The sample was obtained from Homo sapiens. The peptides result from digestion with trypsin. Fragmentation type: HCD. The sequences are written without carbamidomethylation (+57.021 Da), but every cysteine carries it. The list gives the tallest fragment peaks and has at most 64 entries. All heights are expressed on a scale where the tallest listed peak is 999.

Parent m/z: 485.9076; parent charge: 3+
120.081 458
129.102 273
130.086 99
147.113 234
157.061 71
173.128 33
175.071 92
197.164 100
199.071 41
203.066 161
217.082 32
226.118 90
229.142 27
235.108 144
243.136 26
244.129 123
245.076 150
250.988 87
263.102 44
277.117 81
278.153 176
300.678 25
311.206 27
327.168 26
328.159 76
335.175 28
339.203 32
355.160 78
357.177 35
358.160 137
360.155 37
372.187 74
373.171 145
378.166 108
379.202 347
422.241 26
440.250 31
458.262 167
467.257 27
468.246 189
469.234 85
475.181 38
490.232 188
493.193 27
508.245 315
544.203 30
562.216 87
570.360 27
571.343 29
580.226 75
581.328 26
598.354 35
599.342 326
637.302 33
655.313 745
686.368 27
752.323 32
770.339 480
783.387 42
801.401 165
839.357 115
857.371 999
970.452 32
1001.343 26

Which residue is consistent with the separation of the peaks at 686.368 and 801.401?
The step is 115.033; aspartate (D) has residue mass 115.027 and matches it.

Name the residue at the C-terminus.
That is lysine (K).

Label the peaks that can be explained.
y1 (147.113), y2 (278.153), y3 (379.202), y4 (508.245), y5 (655.313), y5 2+ (328.159), y6 (770.339), y7 (857.371), y8 (970.452), b2 (244.129), b3 (373.171), b5 (599.342), b6 (686.368), b7 (801.401), y1-H2O (129.102), y1-NH3 (130.086), y4-H2O (490.232), y5-H2O (637.302), y6-H2O (752.323), y7-H2O (839.357), b2-H2O (226.118), b3-H2O (355.160), b4-H2O (468.246), b4-NH3 (469.234), b5-H2O (581.328), b6-NH3 2+ (335.175), b7-H2O (783.387), a5 (571.343), internal SD-CO (175.071), internal SD (203.066), internal N(+0.98)E-CO (217.082), internal DF-CO (235.108), internal EI (243.136), internal N(+0.98)E (245.076), internal DF (263.102), internal FE (277.117), internal N(+0.98)EI (358.160), internal FET-H2O (360.155), internal FET (378.166), internal DFET (493.193), imm(F) (120.081)

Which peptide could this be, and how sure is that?
KN(+0.98)EILSDFETMK - confident, 99%

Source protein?
E3 ubiquitin-protein ligase TRIM13 (TRIM13, O60858), residues 197 to 208.

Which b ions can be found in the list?
b2, b3, b5, b6 and b7.

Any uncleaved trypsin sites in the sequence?
Yes, 1; the enzyme did not cut after K1.

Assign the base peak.
m/z: 857.371 | Ion: y7 | Description: the last 7 residues (SDFETMK), charge 1+